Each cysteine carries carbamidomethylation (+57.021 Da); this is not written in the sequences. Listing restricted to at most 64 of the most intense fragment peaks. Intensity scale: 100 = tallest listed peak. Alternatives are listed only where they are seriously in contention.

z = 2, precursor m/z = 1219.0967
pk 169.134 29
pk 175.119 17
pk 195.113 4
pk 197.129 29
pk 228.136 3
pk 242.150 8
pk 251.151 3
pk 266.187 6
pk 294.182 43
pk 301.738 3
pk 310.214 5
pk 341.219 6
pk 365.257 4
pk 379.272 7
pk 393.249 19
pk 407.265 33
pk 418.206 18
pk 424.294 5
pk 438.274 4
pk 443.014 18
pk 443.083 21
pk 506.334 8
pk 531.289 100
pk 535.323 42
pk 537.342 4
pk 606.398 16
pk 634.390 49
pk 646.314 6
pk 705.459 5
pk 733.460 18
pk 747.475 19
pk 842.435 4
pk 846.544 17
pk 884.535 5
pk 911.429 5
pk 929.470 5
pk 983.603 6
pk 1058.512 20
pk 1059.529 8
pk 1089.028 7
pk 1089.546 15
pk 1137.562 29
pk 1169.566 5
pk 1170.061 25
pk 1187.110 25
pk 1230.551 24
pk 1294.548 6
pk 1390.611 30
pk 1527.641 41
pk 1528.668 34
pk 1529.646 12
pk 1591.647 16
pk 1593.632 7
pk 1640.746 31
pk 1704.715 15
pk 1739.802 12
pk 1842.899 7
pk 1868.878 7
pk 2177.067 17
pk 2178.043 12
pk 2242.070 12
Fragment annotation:
175.119,y1+
418.206,y4+
531.289,y5+
646.314,y6+
1294.548,y12+
1591.647,y14+
1704.715,y15+
1169.566,y21++
197.129,b2+
294.182,b3+
393.249,b4+
506.334,b5+
634.390,b6+
733.460,b7+
846.544,b8+
983.603,b9+
842.435,y8-CH4SO+
929.470,y9-CH4SO+
1230.551,y12-CH4SO+
1527.641,y14-CH4SO+
1739.802,y16-CH4SO+
2177.067,y20-CH4SO+
1137.562,y21-CH4SO++
1842.899,b17-CH4SO+
1058.512,b20-H2O++
169.134,a2+
266.187,a3+
365.257,a4+
606.398,a6+
195.113,int(PP)
228.136,int(QV)
242.150,int(LQ)
251.151,int(LH)
310.214,int(PVL)
341.219,int(VLQ)
407.265,int(PPVL)
438.274,int(PVLQ)
535.323,int(PPVLQ)
537.342,int(PVLQV)
Likeliest peptide: VPPVLQVLHCGDESM(ox)LDIGGER, probability 0.99
PTMs: oxidation on M15
Calculated monoisotopic mass: 2436.1777 Da
Share of listed intensity explained: 69%
Bond coverage: 14 of 21
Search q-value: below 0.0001
Protein match: Probable ATP-dependent RNA helicase DDX41 (DDX41, Q9UJV9)
Protein's organism: Homo sapiens
Observed mass: 2436.179 Da
Residues the ladder does not order: G11-L16, G19-E21

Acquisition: The sample originates from Homo sapiens. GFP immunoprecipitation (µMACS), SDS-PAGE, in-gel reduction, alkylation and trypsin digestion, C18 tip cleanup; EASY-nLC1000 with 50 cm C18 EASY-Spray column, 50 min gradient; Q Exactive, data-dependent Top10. The sample: strain: Flp-In T-REx HEK293; material: cell lysate; genotype: stable expression of EGFP-CALCOCO1; treatment: bait: EGFP-CALCOCO1; extract: GFP immunoprecipitate. The sample was digested using trypsin. Instrument and fragmentation method: Q Exactive, HCD.